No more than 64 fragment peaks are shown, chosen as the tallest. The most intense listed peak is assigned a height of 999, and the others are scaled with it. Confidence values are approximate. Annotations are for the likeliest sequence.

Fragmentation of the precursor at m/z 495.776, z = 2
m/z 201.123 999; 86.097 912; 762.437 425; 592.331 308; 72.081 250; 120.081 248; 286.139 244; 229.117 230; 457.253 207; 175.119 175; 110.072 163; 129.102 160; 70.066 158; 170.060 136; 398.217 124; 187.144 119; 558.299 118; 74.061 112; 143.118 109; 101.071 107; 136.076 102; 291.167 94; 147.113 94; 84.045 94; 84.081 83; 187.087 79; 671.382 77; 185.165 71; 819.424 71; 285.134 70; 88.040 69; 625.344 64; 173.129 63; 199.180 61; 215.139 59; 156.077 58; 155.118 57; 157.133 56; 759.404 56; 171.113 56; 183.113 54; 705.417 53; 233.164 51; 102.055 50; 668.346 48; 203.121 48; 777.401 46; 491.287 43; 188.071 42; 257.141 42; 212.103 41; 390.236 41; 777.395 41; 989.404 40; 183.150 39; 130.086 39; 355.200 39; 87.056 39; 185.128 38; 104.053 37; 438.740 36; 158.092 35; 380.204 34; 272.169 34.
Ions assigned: 147.113 (y(1)) | 291.167 (y(3)) | 390.236 (y(4)) | 491.287 (y(5)) | 592.331 (y(6)) | 705.417 (y(7)) | 762.437 (y(8)) | 229.117 (b(2)) | 286.139 (b(3)) | 129.102 (y(1)-H2O) | 130.086 (y(1)-NH3) | 88.040 (a(1)) | 201.123 (a(2)) | 143.118 (int. LG-CO) | 171.113 (int. LG) | 187.144 (int. IT-CO) | 215.139 (int. IT) | 72.081 (imm(V)) | 74.061 (imm(T)) | 84.081 (imm(K-NH3)) | 86.097 (imm(L/I))
Call: DLGITTVGSK [0.99]
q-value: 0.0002
Measured neutral mass: 989.537 Da
Residues the ladder does not order: D1-L2, G8-S9

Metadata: Sample: Arabidopsis thaliana. The sample: strain: Col-0; material: root; treatment: biotin 150 µM, 1 h; extract: streptavidin pull-down of biotinylated proteins. Digestion of the proteins employed trypsin. Tandem mass spectra were obtained on Q Exactive HF. Fragment m/z values are singly charged equivalents where a charge could be assigned, and as recorded otherwise.